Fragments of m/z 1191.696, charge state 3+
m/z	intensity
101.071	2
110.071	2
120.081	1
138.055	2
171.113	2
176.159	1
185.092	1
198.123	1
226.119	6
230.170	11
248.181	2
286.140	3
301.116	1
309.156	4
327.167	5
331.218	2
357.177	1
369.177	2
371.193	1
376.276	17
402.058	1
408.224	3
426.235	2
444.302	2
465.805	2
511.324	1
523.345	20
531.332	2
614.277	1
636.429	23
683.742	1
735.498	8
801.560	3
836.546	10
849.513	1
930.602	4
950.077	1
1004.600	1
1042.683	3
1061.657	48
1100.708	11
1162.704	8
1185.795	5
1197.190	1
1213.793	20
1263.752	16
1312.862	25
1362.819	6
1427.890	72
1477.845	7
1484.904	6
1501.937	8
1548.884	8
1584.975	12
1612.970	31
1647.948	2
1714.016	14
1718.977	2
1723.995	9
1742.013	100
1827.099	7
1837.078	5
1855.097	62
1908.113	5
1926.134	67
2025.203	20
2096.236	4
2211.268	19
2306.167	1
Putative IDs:
1) [TMT6plex]-TLK[TMT6plex]ELGLVDGQELAVADVTTPQTVLFK[TMT6plex] (prob. 0.99)
Elemental formula: C154[13C]12H277N34[15N]3O48 | Bond coverage: 24 of 26 | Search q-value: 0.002 | Organism: Homo sapiens | Residues whose order the peaks leave open: L5-G6, P21-Q22
Ions assigned: 101.071 = imm. Q | 120.081 = imm. F | 171.113 = internal LG | 198.123 = internal PQ-CO | 226.119 = internal PQ | 230.170 = whole tag | 286.140 = internal VAD | 301.116 = internal DGQ | 309.156 = internal TPQ-H2O | 327.167 = internal TPQ | 331.218 = b1 | 357.177 = internal AVAD | 371.193 = internal QEL | 376.276 = y1 | 426.235 = internal PQTV | 444.302 = b2 | 465.805 = b4^2 | 523.345 = y2 | 531.332 = y7^2 | 636.429 = y3 | 735.498 = y4 | 801.560 = b3 | 836.546 = y5 | 930.602 = b4 | 1004.600 = b15-NH3^2 | 1061.657 = y7 | 1100.708 = b6 | 1162.704 = y8 | 1185.795 = a7 | 1197.190 = b19-H2O^2 | 1213.793 = b7 | 1263.752 = y9 | 1312.862 = b8 | 1362.819 = y10 | 1427.890 = b9 | 1477.845 = y11 | 1484.904 = b10 | 1548.884 = y12 | 1584.975 = a11 | 1612.970 = b11 | 1647.948 = y13 | 1714.016 = a12 | 1718.977 = y14 | 1723.995 = b12-H2O | 1742.013 = b12 | 1827.099 = a13 | 1837.078 = b13-H2O | 1855.097 = b13 | 1908.113 = b14-H2O | 1926.134 = b14 | 2025.203 = b15 | 2096.236 = b16 | 2211.268 = b17

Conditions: Species of origin: Homo sapiens. Sample details: material: esophageal biopsy; multiplexed: Barrett's esophagus, paired adjacent normal and non-Barrett's control biopsies. The sample was digested using trypsin. Instrument: Q Exactive HF-X. The peak lists were processed by MaxQuant, which moves fragments of known charge to their 1+ m/z.